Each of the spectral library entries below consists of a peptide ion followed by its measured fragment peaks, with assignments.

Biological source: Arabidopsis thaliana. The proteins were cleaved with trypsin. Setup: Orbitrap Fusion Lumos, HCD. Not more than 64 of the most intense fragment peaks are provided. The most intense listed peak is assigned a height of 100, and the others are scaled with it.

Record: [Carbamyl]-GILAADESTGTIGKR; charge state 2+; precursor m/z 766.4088
129.102  2
133.953  3
136.076  3
143.118  2 <IG-CO internal>
157.134  3 <LA-CO internal>
171.113  2 <IG internal>
175.119  15 <y1+>
185.128  7 <LA internal>
186.124  17 <a2+>
200.139  2
214.119  100 <b2+>
228.134  2
244.166  2
245.077  4 <DE internal>
256.166  3 <LAA internal>
258.109  3 <AAD internal>
284.197  4
299.208  13 <a3+>
303.214  2 <y2+>
310.177  2
327.203  100 <b3+>
343.208  2 <y3-NH3+>
355.235  2
360.236  12 <y3+>
371.193  5 <LAAD internal>
381.214  2
387.152  2 <AADE internal>
398.240  51 <b4+>
465.755  2 <y9-H2O++>
469.278  8 <b5+>
473.320  5 <y4+>
474.760  4 <y9++>
500.237  2
532.274  6 <y10++>
558.788  2 <y11-H2O++>
567.792  12 <y11++>
574.368  4 <y5+>
584.305  3 <b6+>
594.306  2 <y12-H2O++>
603.311  17 <y12++>
631.390  16 <y6+>
650.847  3 <y13-H2O++>
659.853  20 <y13++>
713.350  2 <b7+>
716.394  3 <y14++>
732.437  18 <y7+>
744.905  8
757.399  3 <p-H2O++>
757.898  6 <p-NH3++>
802.446  2 <y8-NH3+>
819.469  39 <y8+>
887.474  5
888.477  8
930.500  7 <y9-H2O+>
948.512  42 <y9+>
1045.528  5 <y10-H2O+>
1046.518  5 <y10-NH3+>
1063.538  72 <y10+>
1090.548  2
1116.564  6 <y11-H2O+>
1134.574  100 <y11+>
1187.600  6 <y12-H2O+>
1205.611  93 <y12+>
1318.694  19 <y13+>
Assignment confidence: 0.90